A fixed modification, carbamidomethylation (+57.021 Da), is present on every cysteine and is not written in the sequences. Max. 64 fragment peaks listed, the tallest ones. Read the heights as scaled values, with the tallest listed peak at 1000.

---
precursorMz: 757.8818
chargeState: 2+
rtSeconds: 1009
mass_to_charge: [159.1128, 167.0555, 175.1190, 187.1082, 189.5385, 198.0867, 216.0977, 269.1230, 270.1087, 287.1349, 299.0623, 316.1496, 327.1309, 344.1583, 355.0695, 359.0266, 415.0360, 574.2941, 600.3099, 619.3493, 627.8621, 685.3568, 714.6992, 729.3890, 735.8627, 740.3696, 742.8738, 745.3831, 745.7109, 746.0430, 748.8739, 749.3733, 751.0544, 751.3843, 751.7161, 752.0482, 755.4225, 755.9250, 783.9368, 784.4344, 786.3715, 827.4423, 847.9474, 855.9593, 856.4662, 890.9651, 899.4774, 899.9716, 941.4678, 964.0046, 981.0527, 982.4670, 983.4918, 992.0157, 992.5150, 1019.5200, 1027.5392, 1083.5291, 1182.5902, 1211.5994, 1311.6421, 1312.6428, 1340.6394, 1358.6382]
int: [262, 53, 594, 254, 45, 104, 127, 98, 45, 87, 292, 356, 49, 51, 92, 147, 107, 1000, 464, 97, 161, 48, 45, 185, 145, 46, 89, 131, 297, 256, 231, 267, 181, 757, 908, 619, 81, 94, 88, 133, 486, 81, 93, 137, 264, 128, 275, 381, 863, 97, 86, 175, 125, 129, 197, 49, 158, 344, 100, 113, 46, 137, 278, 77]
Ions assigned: 175.1190 y1 +R, 574.2941 y5, 786.3715 y7 +PD, 600.3099 y11++, 187.1082 b2 +SV, 316.1496 b3 +E, 729.3890 b7, 941.4678 b9 +PD, 1211.5994 b12 +AAQ, 1340.6394 b13 +E, 287.1349 y2-NH3, 982.4670 y9-NH3, 1182.5902 y11-NH3, 159.1128 a2, 1312.6428 a13, 748.8739 p-H2O++, 749.3733 p-NH3++
Proposed peptides:
1. SVEVTGRPDAAQER | 99%
Elemental formula: C61H103N21O24 | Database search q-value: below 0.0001 | Protein: Uncharacterized protein (FRAAL2456, Q0RMZ1) | Protein positions: 113-126 | Taxon: Frankia alni | Precursor neutral mass: 1513.749 Da

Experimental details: organism=Frankia alni ACN14a. Sample details: strain: ACN14a. Protease used: trypsin. Spectra were acquired on Q Exactive.